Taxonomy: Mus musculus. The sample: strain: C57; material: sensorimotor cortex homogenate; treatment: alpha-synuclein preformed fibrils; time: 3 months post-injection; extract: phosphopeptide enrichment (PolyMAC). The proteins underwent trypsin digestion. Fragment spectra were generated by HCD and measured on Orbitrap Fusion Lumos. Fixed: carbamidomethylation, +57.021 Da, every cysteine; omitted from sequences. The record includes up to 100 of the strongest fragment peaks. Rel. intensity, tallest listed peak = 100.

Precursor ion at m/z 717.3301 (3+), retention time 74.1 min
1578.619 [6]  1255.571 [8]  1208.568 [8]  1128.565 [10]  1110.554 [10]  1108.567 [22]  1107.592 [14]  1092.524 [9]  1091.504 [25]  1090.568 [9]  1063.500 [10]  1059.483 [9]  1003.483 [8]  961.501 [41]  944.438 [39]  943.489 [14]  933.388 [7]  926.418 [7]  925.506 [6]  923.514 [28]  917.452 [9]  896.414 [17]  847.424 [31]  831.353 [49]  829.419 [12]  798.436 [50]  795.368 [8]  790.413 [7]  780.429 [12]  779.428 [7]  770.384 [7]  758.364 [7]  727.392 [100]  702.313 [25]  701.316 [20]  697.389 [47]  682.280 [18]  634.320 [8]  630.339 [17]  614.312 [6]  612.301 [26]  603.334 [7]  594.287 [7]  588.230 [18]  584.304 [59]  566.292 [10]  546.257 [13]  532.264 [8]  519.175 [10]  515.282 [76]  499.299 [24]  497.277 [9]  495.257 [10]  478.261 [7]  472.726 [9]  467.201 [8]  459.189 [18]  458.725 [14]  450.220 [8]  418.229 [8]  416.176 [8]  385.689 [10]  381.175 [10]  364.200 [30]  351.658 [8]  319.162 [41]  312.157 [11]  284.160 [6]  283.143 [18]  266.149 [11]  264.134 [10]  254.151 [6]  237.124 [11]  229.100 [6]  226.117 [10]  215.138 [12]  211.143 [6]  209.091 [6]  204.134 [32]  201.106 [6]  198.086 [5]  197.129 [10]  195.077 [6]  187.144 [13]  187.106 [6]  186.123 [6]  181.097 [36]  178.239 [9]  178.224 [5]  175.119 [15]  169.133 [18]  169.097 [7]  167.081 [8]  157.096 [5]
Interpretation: RLGT[Phospho]HWDIFLMIT[Phospho]AGMK
Conf.: probable, 85%
Modified residues: phosphorylation on T4 and phosphorylation on T13; Precursor mass error: +1.4 ppm; Observed mass: 2148.968 Da; Residues the ladder does not order: R1-W6, D7-I8, M11-K17
Labelled peaks:
416.176 y7²⁺
472.726 y8²⁺
546.257 y9²⁺
594.287 y10-NH3²⁺
831.353 b6
926.418 y8-H2O
944.438 y8
961.501 b8-H3PO4
1059.483 b8
1091.504 y9
1108.567 b9-H3PO4